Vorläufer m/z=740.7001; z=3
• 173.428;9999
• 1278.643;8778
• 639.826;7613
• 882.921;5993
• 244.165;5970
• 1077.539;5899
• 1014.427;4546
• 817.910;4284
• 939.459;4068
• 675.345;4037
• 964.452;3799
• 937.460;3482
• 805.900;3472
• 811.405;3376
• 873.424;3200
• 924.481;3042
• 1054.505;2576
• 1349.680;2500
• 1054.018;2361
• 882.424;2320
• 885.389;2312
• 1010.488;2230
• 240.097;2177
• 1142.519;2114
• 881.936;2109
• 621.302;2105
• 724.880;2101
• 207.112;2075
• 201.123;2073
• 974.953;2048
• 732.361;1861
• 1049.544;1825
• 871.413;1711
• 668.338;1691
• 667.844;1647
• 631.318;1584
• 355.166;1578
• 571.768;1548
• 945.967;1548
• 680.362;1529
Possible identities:
  ISEQQGEVAPEQIMEEFKK [firm]
Mods: none
Chemical formula: C96H154N24O34S
Share of listed intensity explained: 45%
Cleavages seen: 11 of 18
Observed mass: 2219.078 Da
Stretches of unproven order: G6-E7, P10-Q12, E15-K19
Interpreted peaks: 201.123 b2+; 631.318 y10-NH3++; 639.826 y10++; 675.345 y11++; 680.362 y5+; 724.880 y12++; 811.405 y6+; 817.910 y14++; 871.413 b8+; 873.424 y15-NH3++; 881.936 y15++; 924.481 y7+; 937.460 y16-NH3++; 945.967 y16++; 1010.488 y17++; 1054.018 y18++; 1278.643 y10+; 1349.680 y11+

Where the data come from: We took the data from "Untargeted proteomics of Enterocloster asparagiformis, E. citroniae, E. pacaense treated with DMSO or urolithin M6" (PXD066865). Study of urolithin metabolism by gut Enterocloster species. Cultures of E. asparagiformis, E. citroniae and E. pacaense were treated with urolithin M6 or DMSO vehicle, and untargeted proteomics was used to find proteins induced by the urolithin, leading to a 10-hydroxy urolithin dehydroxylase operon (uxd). Sample details: material: cell lysate; treatment: vehicle (DMSO); time: 4 h. The protease here was trypsin. Acquisition was done on Orbitrap Fusion.